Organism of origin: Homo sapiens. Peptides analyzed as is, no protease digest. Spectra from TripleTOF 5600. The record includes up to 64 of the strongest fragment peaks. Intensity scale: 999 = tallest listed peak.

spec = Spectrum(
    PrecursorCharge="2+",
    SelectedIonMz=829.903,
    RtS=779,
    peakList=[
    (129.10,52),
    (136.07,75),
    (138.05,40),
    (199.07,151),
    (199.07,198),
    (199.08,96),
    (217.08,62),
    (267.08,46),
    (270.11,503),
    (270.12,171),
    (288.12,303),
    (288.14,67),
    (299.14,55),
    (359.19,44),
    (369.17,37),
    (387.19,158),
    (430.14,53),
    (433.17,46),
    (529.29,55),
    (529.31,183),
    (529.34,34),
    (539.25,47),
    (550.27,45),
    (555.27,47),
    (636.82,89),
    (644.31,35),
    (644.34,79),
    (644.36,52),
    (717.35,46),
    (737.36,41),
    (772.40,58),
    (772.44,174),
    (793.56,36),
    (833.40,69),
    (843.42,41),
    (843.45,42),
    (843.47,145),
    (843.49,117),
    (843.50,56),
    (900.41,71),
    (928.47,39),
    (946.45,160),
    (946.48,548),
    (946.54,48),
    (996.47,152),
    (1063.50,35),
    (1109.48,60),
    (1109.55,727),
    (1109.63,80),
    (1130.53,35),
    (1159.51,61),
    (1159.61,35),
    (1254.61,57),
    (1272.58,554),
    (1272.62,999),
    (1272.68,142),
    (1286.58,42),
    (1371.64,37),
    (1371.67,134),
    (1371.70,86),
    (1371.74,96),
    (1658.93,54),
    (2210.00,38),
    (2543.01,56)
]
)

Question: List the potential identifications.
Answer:
- DTAVYYCARDLAAAR (very strong, 99%)

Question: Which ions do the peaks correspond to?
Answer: {"immonium Y": 136.07, "b2-H2O": 199.07, "b2": 217.08, "internal YC": 267.08, "b3-H2O": 270.11, "b3": 288.12, "a4": 359.19, "b4-H2O": 369.17, "b4": 387.19, "internal YYC": 430.14, "b5": 550.27, "y10++": 555.27, "y11++": 636.82, "y14++": 772.40, "y7": 772.44, "y8": 843.49, "y9-H2O": 928.47, "y9": 946.48, "y10": 1109.55, "y11-H2O": 1254.61, "y11": 1272.62, "y12": 1371.67}

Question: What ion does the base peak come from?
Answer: m/z 1272.62 = y11; the last 11 residues (YYCARDLAAAR), charge 1+.